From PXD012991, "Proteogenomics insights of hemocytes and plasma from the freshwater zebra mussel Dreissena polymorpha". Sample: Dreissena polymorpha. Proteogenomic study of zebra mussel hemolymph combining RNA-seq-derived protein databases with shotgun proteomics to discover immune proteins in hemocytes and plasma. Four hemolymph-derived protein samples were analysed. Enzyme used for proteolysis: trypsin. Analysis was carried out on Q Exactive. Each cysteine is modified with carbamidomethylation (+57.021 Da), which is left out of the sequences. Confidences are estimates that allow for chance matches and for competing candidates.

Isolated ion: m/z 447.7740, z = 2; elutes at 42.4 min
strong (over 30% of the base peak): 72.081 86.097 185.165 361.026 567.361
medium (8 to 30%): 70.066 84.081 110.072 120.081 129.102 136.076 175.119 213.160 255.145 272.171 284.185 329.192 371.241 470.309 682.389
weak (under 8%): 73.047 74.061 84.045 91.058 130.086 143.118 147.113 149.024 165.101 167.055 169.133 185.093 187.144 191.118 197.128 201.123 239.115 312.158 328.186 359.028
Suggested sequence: VIDPVVPR
Confidence: 0.99
Molecular formula: C41H71N11O11 | Backbone bonds with an ion: 6 of 7 | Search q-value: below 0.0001 | Protein: glutamate--tRNA ligase (DPMN_099583, A0A9D4LF73) | Organism: Dreissena polymorpha | Neutral mass: 893.533 Da | Order not shown by the fragments: V1-I2
Fragment assignments:
  567.36 y5
  86.10 imm L/I
  185.17 a2
  72.08 imm V
  70.07 imm P
  284.19 y5^2+
  175.12 y1
  682.39 y6
  213.16 b2
  371.24 y3
  255.15 y2-NH3
  272.17 y2
  470.31 y4
  197.13 internal PV
  169.13 internal PV-CO
  312.16 internal DPV
  328.19 b3